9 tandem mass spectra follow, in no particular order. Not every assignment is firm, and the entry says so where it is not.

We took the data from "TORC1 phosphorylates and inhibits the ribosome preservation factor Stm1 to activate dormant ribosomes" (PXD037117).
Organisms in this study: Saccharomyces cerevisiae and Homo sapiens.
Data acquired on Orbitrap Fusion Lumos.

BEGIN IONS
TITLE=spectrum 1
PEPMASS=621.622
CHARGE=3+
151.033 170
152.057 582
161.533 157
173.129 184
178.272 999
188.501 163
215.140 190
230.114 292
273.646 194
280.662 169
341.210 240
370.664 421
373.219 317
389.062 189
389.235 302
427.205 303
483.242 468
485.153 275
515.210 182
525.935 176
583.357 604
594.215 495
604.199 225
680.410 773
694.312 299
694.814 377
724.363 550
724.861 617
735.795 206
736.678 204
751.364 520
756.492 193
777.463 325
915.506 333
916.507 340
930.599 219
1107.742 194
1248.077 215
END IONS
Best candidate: unknown

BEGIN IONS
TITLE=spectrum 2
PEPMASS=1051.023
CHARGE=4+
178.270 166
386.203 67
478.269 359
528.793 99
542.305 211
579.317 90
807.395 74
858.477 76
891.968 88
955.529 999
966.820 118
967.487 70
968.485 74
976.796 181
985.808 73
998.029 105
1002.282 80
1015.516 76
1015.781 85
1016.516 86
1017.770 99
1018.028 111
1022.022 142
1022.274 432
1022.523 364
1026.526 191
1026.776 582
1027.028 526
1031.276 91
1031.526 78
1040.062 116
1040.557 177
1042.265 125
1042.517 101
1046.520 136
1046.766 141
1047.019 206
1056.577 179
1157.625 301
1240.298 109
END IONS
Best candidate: unassigned

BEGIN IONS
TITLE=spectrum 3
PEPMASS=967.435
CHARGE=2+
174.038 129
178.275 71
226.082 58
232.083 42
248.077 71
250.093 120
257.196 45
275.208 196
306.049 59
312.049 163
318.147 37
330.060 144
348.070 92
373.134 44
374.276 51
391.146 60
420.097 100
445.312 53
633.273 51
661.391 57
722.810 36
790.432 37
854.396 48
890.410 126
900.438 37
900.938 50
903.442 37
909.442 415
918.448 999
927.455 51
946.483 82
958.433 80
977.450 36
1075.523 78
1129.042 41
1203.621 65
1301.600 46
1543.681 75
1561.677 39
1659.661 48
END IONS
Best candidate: SSSELEKESS(ph)ESEAVKK
Estimated confidence: strong, 85%
Could also be: SSSELEKES(ph)SESEAVKK, very weak, 15%
The fragments leave the site open.
Fragment ions for the first candidate: 257.196 = y2-H2O; 275.208 = y2; 373.134 = b4-H2O; 374.276 = y3; 391.146 = b4; 445.312 = y4; 633.273 = b6; 661.391 = y6; 790.432 = y7; 890.410 = b8; 918.448 = p-H3PO4++; 946.483 = y9-H3PO4; 958.433 = p-H2O++; 977.450 = b9; 1075.523 = y10-H3PO4; 1203.621 = y11-H3PO4; 1301.600 = y11; 1561.677 = b15-H3PO4; 1659.661 = b15

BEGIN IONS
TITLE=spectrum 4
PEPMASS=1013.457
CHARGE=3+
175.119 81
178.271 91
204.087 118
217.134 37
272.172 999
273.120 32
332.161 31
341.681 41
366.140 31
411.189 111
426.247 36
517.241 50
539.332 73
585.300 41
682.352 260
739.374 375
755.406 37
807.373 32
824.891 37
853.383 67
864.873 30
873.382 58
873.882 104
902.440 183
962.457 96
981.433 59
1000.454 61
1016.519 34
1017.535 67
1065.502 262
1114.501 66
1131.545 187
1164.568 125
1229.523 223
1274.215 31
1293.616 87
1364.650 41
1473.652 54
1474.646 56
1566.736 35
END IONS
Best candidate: RLSS(ph)LSEFNDPFSNAEVYYGPPTDPR
Estimated confidence: weak, 45%
Could also be: RLS(ph)SLSEFNDPFSNAEVYYGPPTDPR, weak, 40%; RLSSLS(ph)EFNDPFSNAEVYYGPPTDPR, very weak, 10%
The fragments leave the site open.
Fragment ions for the first candidate: 175.119 = y1; 272.172 = y2; 273.120 = internal SNA; 332.161 = internal PFS; 341.681 = y6++; 411.189 = internal PPTD; 426.247 = b4-H3PO4; 517.241 = internal PFSNA; 539.332 = b5-H3PO4; 585.300 = y5; 682.352 = y6; 739.374 = y7; 755.406 = b7-H3PO4; 853.383 = b7; 864.873 = b15-NH3++; 873.382 = b15++; 873.882 = b15++ isotope; 902.440 = y8; 1000.454 = b8; 1016.519 = b9-H3PO4; 1065.502 = y9; 1114.501 = b9; 1131.545 = b10-H3PO4; 1164.568 = y10; 1229.523 = b10; 1293.616 = y11; 1364.650 = y12; 1473.652 = b12; 1474.646 = b12 isotope

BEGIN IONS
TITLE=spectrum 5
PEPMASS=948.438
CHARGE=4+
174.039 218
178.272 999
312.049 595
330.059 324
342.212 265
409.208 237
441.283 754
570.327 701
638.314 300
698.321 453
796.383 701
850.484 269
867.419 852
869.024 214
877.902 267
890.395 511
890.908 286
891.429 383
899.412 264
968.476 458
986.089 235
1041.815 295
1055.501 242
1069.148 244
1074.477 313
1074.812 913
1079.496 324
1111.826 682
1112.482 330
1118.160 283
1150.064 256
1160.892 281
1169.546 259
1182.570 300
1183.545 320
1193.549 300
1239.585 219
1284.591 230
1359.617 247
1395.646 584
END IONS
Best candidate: no reliable match

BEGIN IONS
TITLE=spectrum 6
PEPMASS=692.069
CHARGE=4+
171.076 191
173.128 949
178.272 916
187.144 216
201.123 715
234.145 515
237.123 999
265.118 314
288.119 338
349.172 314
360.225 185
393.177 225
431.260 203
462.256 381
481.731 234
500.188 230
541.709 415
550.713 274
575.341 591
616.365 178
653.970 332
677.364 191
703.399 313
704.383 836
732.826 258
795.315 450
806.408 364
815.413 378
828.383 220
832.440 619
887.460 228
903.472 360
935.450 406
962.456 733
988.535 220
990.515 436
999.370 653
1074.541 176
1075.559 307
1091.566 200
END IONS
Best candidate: TYQGTEDVS(ph)DARSAITSAQELLDSK
Estimated confidence: weak, 60%
Could also be: TYQGTEDVSDARS(ph)AITSAQELLDSK, very weak, 35%
The fragments leave the site open.
Fragment ions for the first candidate: 234.145 = y2; 237.123 = a2; 265.118 = b2; 288.119 = internal GTE; 349.172 = y3; 393.177 = b3; 462.256 = y4; 575.341 = y5; 704.383 = y6; 795.315 = b7; 815.413 = y7-NH3; 832.440 = y7; 887.460 = y17-H3PO4++; 903.472 = y8; 990.515 = y9; 1074.541 = y10-NH3; 1091.566 = y10

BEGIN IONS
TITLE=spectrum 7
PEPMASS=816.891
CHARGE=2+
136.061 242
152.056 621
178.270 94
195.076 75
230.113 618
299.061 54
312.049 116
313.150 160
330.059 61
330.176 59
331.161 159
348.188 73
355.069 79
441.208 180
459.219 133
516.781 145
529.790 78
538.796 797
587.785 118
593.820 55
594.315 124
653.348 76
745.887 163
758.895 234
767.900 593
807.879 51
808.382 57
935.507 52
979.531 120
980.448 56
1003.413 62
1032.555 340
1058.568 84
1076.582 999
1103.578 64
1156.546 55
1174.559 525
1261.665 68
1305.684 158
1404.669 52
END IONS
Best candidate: no reliable match

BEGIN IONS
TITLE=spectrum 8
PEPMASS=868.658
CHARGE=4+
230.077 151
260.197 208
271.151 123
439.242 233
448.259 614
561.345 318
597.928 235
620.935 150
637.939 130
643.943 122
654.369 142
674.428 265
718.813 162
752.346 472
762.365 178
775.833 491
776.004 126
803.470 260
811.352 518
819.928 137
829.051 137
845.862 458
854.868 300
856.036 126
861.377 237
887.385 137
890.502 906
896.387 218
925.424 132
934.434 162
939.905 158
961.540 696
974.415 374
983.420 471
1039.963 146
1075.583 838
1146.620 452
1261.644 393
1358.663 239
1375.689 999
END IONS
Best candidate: RNS(ph)VSKPQNSEENASTSSINDANASELLGMLK
Estimated confidence: moderate, 80%
Could also be: RNSVS(ph)KPQNSEENASTSSINDANASELLGMLK, very weak, 15%
The fragments leave the site open.
Fragment ions for the first candidate: 230.077 = internal ND; 260.197 = y2; 271.151 = b2; 439.242 = b4-H3PO4; 448.259 = y4; 561.345 = y5; 654.369 = b6-H3PO4; 674.428 = y6; 718.813 = b12++; 752.346 = b6; 762.365 = b14-H3PO4++; 775.833 = b13++; 776.004 = b21+++; 803.470 = y7; 811.352 = b14++; 845.862 = b15-H2O++; 854.868 = b15++; 861.377 = b24+++; 890.502 = y8; 896.387 = b16-H2O++; 939.905 = b17-H2O++; 961.540 = y9; 983.420 = b18-H2O++; 1039.963 = b19-H2O++; 1075.583 = y10; 1146.620 = y11; 1261.644 = y12; 1358.663 = y13-NH3; 1375.689 = y13

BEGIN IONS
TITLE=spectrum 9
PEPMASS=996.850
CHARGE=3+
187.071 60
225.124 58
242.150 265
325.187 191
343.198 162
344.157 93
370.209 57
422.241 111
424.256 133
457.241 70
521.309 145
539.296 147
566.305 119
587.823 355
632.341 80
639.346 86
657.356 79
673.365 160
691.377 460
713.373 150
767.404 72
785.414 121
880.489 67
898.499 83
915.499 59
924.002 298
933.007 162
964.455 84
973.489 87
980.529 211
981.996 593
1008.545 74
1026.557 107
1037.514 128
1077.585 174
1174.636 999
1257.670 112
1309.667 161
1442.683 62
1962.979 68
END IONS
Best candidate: LQTVSQQIQPPLNVST(ph)PPPGIFGPQHK
Estimated confidence: moderate, 70%
Could also be: LQTVSQQIQPPLNVS(ph)TPPPGIFGPQHK, very weak, 25%
The fragments leave the site open.
Fragment ions for the first candidate: 225.124 = b2-NH3; 242.150 = b2; 325.187 = b3-H2O; 343.198 = b3; 344.157 = internal SQQ; 370.209 = internal QQI; 422.241 = internal PPLN; 424.256 = b4-H2O; 457.241 = internal SQQI; 521.309 = internal PPLNV; 539.296 = y10++; 566.305 = y5; 587.823 = y11++; 639.346 = b6-H2O; 657.356 = b6; 713.373 = y6; 767.404 = b7-H2O; 785.414 = b7; 880.489 = b8-H2O; 898.499 = b8; 933.007 = y18-H3PO4++; 973.489 = y18-NH3++; 980.529 = y9; 981.996 = y18++; 1008.545 = b9-H2O; 1026.557 = b9; 1037.514 = y19-NH3++; 1077.585 = y10; 1174.636 = y11; 1257.670 = y12-H3PO4; 1442.683 = y13; 1962.979 = y18